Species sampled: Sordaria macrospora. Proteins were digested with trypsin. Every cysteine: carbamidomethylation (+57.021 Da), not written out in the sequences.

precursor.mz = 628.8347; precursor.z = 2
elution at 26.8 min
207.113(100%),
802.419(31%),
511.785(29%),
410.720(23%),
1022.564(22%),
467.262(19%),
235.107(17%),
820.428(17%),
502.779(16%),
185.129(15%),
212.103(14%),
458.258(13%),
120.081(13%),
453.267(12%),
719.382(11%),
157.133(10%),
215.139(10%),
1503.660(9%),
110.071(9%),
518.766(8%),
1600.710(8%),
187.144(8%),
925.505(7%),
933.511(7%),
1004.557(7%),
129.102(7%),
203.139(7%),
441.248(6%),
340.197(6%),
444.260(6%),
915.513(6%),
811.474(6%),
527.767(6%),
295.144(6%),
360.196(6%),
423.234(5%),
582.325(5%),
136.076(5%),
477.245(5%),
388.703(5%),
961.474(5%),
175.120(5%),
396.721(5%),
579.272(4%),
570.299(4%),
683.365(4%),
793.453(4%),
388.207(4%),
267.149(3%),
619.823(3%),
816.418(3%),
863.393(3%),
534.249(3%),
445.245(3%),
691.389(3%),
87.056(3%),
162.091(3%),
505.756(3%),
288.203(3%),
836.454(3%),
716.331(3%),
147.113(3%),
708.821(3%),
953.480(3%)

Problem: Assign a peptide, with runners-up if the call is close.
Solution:
1) SFPNKIEHTIA | confident, 99%

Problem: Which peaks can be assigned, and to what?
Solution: [(87.056, "imm N"), (110.071, "imm H"), (120.081, "imm F"), (185.129, "y2-H2O"), (187.144, "int(TI-CO)"), (203.139, "y2"), (207.113, "a2"), (212.103, "int(PN)"), (215.139, "int(TI)"), (235.107, "b2"), (340.197, "int(PNK)"), (423.234, "y4-H2O"), (441.248, "y4"), (477.245, "b8++"), (502.779, "y9-H2O++"), (511.785, "y9++"), (518.766, "b9-H2O++"), (527.767, "b9++"), (582.325, "int(PNKIE)"), (619.823, "precursor-H2O++"), (683.365, "y6"), (719.382, "int(PNKIEH)"), (793.453, "y7-H2O"), (811.474, "y7"), (816.418, "b7"), (925.505, "y8"), (953.480, "b8"), (1004.557, "y9-H2O"), (1022.564, "y9")]

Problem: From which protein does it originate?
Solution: Ubiquitin-activating enzyme E1 1 (SMACR_01774, A0A8S9A3E3), residues 613 to 623.